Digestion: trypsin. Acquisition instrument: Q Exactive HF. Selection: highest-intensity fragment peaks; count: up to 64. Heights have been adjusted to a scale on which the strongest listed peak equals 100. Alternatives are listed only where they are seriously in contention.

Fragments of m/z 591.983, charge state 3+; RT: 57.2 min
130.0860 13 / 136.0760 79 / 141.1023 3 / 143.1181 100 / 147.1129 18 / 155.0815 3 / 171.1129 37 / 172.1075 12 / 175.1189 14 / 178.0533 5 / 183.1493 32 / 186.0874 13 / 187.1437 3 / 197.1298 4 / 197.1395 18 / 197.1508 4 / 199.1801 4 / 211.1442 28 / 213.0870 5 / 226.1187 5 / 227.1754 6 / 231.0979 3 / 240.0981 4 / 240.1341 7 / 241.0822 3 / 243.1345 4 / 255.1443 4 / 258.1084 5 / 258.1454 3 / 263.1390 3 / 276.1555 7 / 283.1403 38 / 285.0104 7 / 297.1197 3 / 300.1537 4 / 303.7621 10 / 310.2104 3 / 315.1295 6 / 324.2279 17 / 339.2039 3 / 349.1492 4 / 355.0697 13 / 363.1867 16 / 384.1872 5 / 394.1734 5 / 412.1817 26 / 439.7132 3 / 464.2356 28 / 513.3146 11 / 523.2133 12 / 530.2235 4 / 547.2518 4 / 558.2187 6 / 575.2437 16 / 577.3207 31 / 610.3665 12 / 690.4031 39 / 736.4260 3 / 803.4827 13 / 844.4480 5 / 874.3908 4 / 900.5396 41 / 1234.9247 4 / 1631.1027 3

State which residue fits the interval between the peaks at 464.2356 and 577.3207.
The gap amounts to 113.0851; the matching residue is leucine or isoleucine (L/I) at residue mass 113.0841.

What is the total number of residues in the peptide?
Its length is 16 residues.

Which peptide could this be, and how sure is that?
GLEPGQEYPILLTSEK
Match confidence: 99%

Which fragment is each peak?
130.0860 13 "y1-NH3" / 136.0760 79 "immonium Y" / 141.1023 3 "unassigned" / 143.1181 100 "a2" / 147.1129 18 "y1" / 155.0815 3 "PG internal" / 171.1129 37 "b2" / 172.1075 12 "unassigned" / 175.1189 14 "unassigned" / 178.0533 5 "unassigned" / 183.1493 32 "PI-CO internal" / 186.0874 13 "GQ internal" / 187.1437 3 "unassigned" / 197.1298 4 "unassigned" / 197.1395 18 "unassigned" / 197.1508 4 "unassigned" / 199.1801 4 "IL-CO internal" / 211.1442 28 "PI internal" / 213.0870 5 "unassigned" / 226.1187 5 "unassigned" / 227.1754 6 "IL internal" / 231.0979 3 "unassigned" / 240.0981 4 "QE-H2O internal" / 240.1341 7 "unassigned" / 241.0822 3 "unassigned" / 243.1345 4 "LE internal" / 255.1443 4 "unassigned" / 258.1084 5 "QE internal" / 258.1454 3 "y2-H2O" / 263.1390 3 "unassigned" / 276.1555 7 "y2" / 283.1403 38 "PGQ internal" / 285.0104 7 "unassigned" / 297.1197 3 "GQE-H2O internal" / 300.1537 4 "b3" / 303.7621 10 "unassigned" / 310.2104 3 "unassigned" / 315.1295 6 "GQE internal" / 324.2279 17 "PIL internal" / 339.2039 3 "unassigned" / 349.1492 4 "unassigned" / 355.0697 13 "unassigned" / 363.1867 16 "y3" / 384.1872 5 "unassigned" / 394.1734 5 "unassigned" / 412.1817 26 "EPGQ internal" / 439.7132 3 "unassigned" / 464.2356 28 "y4" / 513.3146 11 "unassigned" / 523.2133 12 "unassigned" / 530.2235 4 "unassigned" / 547.2518 4 "unassigned" / 558.2187 6 "unassigned" / 575.2437 16 "PGQEY internal" / 577.3207 31 "y5" / 610.3665 12 "unassigned" / 690.4031 39 "y6" / 736.4260 3 "unassigned" / 803.4827 13 "y7" / 844.4480 5 "unassigned" / 874.3908 4 "b8" / 900.5396 41 "y8" / 1234.9247 4 "unassigned" / 1631.1027 3 "unassigned"

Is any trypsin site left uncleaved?
Count: 0.

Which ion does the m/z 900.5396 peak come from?
Peak at m/z 900.5396, assigned y8: the last 8 residues (PILLTSEK), charge 1+.

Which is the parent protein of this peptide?
Tenascin (TNC, A0A3Q2HD92), residues 1042 to 1057.